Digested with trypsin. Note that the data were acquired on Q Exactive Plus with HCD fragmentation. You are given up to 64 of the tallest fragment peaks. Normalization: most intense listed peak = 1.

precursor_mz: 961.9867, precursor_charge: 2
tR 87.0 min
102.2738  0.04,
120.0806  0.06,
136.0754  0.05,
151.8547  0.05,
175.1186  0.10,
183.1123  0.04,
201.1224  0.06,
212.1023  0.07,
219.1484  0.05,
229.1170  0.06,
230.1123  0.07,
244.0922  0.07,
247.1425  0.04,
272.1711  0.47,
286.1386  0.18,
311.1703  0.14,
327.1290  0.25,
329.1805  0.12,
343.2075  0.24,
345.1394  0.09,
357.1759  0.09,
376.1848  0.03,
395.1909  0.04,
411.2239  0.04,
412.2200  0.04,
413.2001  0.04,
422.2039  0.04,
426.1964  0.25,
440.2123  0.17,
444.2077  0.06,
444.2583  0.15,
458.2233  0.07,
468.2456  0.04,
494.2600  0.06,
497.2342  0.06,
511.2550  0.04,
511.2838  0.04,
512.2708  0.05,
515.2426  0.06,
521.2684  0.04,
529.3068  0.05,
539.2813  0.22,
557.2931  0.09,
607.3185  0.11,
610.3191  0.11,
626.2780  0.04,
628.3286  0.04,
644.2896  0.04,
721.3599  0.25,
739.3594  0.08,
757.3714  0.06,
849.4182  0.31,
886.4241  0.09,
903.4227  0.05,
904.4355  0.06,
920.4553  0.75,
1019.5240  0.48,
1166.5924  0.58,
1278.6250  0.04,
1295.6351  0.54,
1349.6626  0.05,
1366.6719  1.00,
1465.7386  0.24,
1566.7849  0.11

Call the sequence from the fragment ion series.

The precursor, m/z 961.9867 with charge state 2+, has neutral mass 1921.959 Da.

y fragments, read from the C-terminus, starting with one water and one proton (19.018):
y1 175.1186: +156.1008 = R
y2 272.1711: +97.0525 = P
y3 343.2075: +71.0364 = A
y4 444.2583: +101.0508 = T
y5 607.3185: +163.0602 = Y
y6 721.3599: +114.0414 = N
y7 849.4182: +128.0583 = Q
y8 920.4553: +71.0371 = A
y9 1019.5240: +99.0687 = V
y10 1166.5924: +147.0684 = F
y11 1295.6351: +129.0427 = E
y12 1366.6719: +71.0368 = A
y13 1465.7386: +99.0667 = V
y14 1566.7849: +101.0463 = T
From the last y ion up to MH+: 356.18 = residues left unassigned

Reading from the N-terminal end, the b series starts at a proton (1.007):
b2 229.1170: +228.1097 = maybe D + L/I, or E + V, or M + P; order not shown
b3 286.1386: +57.0216 = G
b4 357.1759: +71.0373 = A
b5 458.2233: +101.0474 = T
b6 557.2931: +99.0698 = V
b7 628.3286: +71.0355 = A
b8 757.3714: +129.0428 = E
b9 904.4355: +147.0641 = F

That gives <gap 228.1097>GATVAEFVAQNYTAPR; these steps do not settle the rest.

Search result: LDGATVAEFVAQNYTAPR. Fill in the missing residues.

Gap 228.1097 -> LD (228.111)
Total: 1921.953 Da calculated, 1921.959 Da from the precursor.

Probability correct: 99%
Peaks accounted for: F immonium 120.0806, Y immonium 136.0754, y1 175.1186, a2 201.1224, internal GAT-18 212.1023, internal FV-28 219.1484, b2 229.1170, internal GAT 230.1123, internal DGA 244.0922, internal FV 247.1425, y2 272.1711, b3 286.1386, a4 329.1805, y3 343.2075, internal DGAT 345.1394, b4 357.1759, internal EFV 376.1848, b5-18 440.2123, y4 444.2583, b5 458.2233, b6-18 539.2813, b6 557.2931, y5 607.3185, b7-18 610.3191, b7 628.3286, y6 721.3599, b8-18 739.3594, b8 757.3714, y7 849.4182, b9-18 886.4241, y8-17 903.4227, b9 904.4355, y8 920.4553, y9 1019.5240, y10 1166.5924, y11 1295.6351, y12 1366.6719, y13 1465.7386, y14 1566.7849